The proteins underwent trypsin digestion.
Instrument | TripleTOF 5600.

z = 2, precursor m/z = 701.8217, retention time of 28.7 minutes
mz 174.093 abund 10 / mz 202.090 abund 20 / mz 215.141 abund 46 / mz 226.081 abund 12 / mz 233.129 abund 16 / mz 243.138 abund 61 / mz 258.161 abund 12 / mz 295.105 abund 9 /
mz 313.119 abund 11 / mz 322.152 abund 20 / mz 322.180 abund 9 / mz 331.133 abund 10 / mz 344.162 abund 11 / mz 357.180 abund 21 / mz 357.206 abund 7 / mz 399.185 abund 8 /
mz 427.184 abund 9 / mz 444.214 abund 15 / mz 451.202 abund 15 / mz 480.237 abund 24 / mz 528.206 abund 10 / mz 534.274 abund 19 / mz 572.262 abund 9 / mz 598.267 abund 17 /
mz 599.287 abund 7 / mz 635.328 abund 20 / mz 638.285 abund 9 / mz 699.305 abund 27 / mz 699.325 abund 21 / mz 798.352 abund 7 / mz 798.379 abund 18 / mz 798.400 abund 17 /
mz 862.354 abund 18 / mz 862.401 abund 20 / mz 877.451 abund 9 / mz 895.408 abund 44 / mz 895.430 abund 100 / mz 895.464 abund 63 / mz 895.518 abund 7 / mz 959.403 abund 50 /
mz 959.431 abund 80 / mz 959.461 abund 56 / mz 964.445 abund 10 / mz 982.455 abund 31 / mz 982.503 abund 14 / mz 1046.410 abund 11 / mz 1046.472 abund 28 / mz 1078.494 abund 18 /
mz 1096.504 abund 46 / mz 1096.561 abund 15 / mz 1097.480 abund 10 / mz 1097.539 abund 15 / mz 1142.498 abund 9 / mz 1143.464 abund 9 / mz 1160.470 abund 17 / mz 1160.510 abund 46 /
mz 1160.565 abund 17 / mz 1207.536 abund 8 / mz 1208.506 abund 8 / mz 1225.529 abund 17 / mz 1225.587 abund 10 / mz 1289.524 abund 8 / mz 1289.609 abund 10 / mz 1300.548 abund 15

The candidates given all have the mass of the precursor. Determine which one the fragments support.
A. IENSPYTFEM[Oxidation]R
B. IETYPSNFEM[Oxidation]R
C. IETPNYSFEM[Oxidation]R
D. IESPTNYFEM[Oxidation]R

IENSPYTFEM[Oxidation]R, labeled A.

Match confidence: firm
Peak labels: a2 = 215.141; b2 = 243.138; y2-CH4SO = 258.161; ENS-H2O internal = 313.119; y2 = 322.152; ENS internal = 331.133; b3 = 357.180; b4-NH3 = 427.184; b4 = 444.214; y3 = 451.202; y7^2 = 480.237; y4-CH4SO = 534.274; y9-NH3^2 = 572.262; y4 = 598.267; PYTFE internal = 638.285; y5 = 699.305; y6-CH4SO = 798.379; y6 = 862.354; y7-CH4SO = 895.430; y7 = 959.431; y8-CH4SO = 982.455; y8 = 1046.472; y9-CH4SO = 1096.504; y9-H2O = 1142.498; y9-NH3 = 1143.464; y9 = 1160.510; y10 = 1289.524